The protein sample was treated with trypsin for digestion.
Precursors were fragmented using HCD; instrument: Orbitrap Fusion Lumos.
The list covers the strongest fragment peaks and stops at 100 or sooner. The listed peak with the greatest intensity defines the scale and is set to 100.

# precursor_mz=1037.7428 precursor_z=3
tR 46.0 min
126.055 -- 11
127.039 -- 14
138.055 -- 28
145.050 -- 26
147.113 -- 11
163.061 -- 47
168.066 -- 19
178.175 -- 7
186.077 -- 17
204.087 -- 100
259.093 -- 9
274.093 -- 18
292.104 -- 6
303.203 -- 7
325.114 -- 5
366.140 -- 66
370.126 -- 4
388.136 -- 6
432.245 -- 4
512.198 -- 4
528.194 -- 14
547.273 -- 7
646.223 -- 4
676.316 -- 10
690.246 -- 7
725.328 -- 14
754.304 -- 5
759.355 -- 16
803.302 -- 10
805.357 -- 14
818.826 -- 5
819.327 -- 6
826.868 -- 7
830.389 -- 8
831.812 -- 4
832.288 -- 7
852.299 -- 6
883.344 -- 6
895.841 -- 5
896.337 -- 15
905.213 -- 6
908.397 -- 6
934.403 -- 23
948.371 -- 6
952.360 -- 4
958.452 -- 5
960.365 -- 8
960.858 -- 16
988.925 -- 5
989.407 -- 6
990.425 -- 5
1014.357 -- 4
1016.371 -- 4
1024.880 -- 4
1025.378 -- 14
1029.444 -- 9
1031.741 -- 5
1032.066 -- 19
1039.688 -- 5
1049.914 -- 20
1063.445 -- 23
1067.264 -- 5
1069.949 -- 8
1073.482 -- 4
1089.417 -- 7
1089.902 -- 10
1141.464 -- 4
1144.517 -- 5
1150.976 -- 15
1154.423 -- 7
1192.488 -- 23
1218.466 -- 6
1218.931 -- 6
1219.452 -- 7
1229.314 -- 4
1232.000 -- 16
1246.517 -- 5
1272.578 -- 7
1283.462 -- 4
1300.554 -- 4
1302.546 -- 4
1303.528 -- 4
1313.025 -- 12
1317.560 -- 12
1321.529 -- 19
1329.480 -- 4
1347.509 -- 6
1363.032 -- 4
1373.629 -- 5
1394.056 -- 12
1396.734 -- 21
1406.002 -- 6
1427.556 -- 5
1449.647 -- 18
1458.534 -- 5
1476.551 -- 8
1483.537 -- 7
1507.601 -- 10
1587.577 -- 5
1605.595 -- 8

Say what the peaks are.
1063.445 y9+
1192.488 y10+
934.403 y8+
1032.066 prec-NH3+++
1321.529 y11+
805.357 y7+
147.113 y1+
676.316 y6+
803.302 b13++
259.093 b2+
1476.551 b12+
1605.595 b13+
303.203 y3+
1089.417 b9+
547.273 y5+
832.288 b7+
1347.509 b11+
1218.466 b10+
388.136 b3+
895.841 b15++
1458.534 b12-H2O+
1587.577 b13-H2O+
1031.741 prec-H2O+++
831.812 b14++
1016.371 b17-NH3++
370.126 b3-H2O+
1303.528 y11-H2O+
432.245 y4+
646.223 b5+
1024.880 b17++

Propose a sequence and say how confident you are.
  EEEEEGEKEEEEEGQEEEEEEDEGVK - 0.99